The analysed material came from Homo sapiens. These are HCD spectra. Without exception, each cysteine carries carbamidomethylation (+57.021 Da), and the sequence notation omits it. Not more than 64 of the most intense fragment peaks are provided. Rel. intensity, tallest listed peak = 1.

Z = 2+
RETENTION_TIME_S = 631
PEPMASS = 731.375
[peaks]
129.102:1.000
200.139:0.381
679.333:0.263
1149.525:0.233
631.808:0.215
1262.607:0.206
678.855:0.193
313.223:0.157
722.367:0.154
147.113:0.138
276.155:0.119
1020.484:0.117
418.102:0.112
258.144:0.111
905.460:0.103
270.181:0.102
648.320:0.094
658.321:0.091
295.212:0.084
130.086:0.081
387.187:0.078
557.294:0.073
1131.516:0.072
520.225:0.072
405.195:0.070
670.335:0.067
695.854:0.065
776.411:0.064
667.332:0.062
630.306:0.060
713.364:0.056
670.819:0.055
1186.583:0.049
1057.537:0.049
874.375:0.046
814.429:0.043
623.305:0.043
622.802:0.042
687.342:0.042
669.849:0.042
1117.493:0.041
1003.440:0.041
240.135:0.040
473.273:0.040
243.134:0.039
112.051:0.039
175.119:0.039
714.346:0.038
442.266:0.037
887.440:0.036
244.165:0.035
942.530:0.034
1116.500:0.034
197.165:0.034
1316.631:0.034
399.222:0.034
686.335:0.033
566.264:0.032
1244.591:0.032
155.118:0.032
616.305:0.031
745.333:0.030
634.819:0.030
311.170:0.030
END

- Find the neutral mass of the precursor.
  The calculation (m/z − 1.00728) × 2 returns 1460.735 Da.

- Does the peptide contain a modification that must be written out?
  Negative.

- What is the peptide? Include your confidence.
  AKIEDEKKDEEK
Match probability: 99%

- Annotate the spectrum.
  129.102,y1-H2O
200.139,b2
1149.525,y9
631.808,y10^2+
1262.607,y10
313.223,b3
722.367,prec-H2O^2+
147.113,y1
276.155,y2
1020.484,y8
258.144,y2-H2O
905.460,y7
648.320,y5
658.321,b11^2+
295.212,b3-H2O
130.086,y1-NH3
387.187,y3-H2O
557.294,b5
1131.516,y9-H2O
520.225,y4
405.195,y3
695.854,y11^2+
776.411,y6
630.306,y5-H2O
814.429,b7
623.305,y10-H2O^2+ iso1
622.802,y10-H2O^2+
687.342,y11-NH3^2+
243.134,internal-IE
442.266,b4
887.440,y7-H2O
942.530,b8
686.335,b6
566.264,y9-H2O^2+
1244.591,y10-H2O

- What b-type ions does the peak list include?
  b2, b3, b4, b5, b6, b7, b8 and b11.

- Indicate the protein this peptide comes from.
  Nucleosome assembly protein 1-like 1 (NAP1L1, P55209), residues 150 to 161.

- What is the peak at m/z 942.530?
  The peak at m/z 942.530 is the ion b8, which here means the first 8 residues (AKIEDEKK), charge 1+.

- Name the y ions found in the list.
  y1, y2, y3, y4, y5, y6, y7, y8, y9, y10 and y11.